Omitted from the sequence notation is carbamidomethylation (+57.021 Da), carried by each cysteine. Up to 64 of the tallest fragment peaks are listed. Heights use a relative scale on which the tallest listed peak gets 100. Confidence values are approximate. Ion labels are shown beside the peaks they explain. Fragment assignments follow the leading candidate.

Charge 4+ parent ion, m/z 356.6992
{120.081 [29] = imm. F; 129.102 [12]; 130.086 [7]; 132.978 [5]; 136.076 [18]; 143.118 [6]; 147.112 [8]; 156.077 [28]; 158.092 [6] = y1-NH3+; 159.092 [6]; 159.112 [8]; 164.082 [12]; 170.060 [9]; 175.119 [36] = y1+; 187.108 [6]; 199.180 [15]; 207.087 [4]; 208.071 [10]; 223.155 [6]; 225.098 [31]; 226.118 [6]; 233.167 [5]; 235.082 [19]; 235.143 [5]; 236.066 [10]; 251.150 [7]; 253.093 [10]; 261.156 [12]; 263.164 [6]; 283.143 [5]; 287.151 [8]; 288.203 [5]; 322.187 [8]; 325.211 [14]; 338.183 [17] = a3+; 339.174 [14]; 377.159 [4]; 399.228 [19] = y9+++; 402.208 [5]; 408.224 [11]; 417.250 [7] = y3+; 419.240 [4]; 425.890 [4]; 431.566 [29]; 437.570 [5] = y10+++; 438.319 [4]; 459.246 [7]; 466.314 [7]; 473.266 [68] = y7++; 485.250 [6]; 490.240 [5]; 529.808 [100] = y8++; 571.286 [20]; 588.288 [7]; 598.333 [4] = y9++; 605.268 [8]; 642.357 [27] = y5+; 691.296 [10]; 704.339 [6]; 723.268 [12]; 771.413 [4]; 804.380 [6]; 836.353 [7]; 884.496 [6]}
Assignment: LN(+0.98)HIFRPQIER, probability 0.98
Modified residues: deamidation on N2
Formula: C64H102N20O17
Calculated mass: 1422.7732 Da
Mass error: -3.8 ppm
From protein: Biorientation of chromosomes in cell division protein 1 (BOD1, Q96IK1)
Protein positions: 141-151
Protein's organism: Homo sapiens
Order not fixed by the main ion series: F5-R6, P7-Q8, I9-E10

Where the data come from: The biological source of the sample is Homo sapiens. Experimental condition: run type: fraction series; strain: HEK293; material: cells; dose: 250 µg peptide; fraction: 06. Digestion of the proteins employed trypsin. Fragmentation was carried out by HCD.